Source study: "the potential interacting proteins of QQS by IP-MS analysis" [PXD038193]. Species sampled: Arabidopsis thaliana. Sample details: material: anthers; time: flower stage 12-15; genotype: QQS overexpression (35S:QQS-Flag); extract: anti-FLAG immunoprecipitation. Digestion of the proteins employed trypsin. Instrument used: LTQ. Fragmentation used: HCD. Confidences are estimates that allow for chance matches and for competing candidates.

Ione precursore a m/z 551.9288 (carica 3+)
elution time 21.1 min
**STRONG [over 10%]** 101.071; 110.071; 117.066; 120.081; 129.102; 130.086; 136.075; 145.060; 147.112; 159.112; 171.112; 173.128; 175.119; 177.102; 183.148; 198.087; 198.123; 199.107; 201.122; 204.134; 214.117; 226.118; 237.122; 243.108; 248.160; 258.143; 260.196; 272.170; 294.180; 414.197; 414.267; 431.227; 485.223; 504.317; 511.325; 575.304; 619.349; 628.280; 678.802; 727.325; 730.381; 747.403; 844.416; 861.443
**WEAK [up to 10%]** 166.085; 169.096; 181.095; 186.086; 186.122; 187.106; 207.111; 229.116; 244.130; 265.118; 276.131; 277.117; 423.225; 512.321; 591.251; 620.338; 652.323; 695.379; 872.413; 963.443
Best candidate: SLPTYESSHEFQTK - 99%
Explained intensity: 37% | Backbone bonds with an ion: 7 of 13 | Precursor neutral mass: 1652.765 Da | Order not fixed by the main ion series: S1-L2, Y5-E6, S7-H9, E10-Q12
Assigned peaks: 147.112 [y(1)], 248.160 [y(2)], 652.323 [y(5)], 963.443 [y(8)], 628.280 [y(10)++], 678.802 [y(11)++], 727.325 [y(12)++], 485.223 [y(12)+++], 201.122 [b(2)], 129.102 [y(1)-H2O], 130.086 [y(1)-NH3], 173.128 [a(2)], 101.071 [Imm-Q], 110.071 [Imm-H], 120.081 [Imm-F], 136.075 [Imm-Y]